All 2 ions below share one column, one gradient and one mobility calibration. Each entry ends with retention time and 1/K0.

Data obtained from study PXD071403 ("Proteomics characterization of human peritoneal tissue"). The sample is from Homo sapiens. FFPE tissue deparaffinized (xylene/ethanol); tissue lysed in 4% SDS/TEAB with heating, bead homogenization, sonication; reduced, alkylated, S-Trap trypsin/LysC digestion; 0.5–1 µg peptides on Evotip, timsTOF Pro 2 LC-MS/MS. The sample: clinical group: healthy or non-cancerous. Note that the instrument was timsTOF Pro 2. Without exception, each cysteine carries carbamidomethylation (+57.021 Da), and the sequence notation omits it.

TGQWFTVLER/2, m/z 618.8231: 30.2 min, 1/K0 0.887
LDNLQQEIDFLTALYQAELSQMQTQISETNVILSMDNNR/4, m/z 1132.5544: 42.0 min, 1/K0 1.209